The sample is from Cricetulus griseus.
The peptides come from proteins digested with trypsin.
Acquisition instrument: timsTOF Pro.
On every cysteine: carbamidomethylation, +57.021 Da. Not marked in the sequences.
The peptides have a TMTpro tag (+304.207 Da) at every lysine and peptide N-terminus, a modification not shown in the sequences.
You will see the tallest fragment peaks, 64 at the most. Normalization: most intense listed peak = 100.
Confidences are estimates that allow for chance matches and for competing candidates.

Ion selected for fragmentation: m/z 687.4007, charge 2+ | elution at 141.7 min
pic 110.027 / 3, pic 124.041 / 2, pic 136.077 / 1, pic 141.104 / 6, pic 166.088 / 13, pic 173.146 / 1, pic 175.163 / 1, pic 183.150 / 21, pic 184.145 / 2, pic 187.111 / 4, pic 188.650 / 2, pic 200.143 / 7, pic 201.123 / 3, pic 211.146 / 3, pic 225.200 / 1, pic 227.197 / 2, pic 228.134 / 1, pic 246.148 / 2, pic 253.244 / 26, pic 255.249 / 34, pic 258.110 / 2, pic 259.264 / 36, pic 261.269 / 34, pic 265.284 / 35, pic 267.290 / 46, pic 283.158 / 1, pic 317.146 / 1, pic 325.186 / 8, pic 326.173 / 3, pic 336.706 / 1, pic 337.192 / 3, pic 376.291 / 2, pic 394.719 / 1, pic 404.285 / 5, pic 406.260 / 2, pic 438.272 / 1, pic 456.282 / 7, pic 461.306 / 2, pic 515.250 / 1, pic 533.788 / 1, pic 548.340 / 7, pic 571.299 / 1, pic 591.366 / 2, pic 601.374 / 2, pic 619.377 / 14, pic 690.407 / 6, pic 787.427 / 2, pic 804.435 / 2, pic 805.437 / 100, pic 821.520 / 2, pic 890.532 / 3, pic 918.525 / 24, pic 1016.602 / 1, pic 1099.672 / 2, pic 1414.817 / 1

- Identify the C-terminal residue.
  Leucine or isoleucine, written L/I.

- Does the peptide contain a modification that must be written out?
  The answer is no.

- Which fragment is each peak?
  246.15 is y2 +NI | 456.28 is y4 +PI | 404.29 is b1 +V | 461.31 is b2 +G | 548.34 is b3 +S | 619.38 is b4 +A | 690.41 is b5 +A | 805.44 is b6 +D | 918.53 is b7 +I | 228.13 is y2-H2O | 438.27 is y4-H2O | 601.37 is b4-H2O | 787.43 is b6-H2O | 376.29 is a1 | 890.53 is a7 | 258.11 is internal AAD | 325.19 is internal PIN | 326.17 is internal DIP

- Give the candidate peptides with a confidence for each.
  VGSAADIPINI (prob. 99%)

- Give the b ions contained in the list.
  b1, b2, b3, b4, b5, b6 and b7.

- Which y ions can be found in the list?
  y2 and y4.

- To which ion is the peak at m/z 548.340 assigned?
  That peak, m/z 548.340, is b3: the first 3 residues (VGS), charge 1+.

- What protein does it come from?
  Filamin, alpha (Flna, A0A8C2LZW1), residues 1965 to 1975 (other genes whose proteins hold it: 2).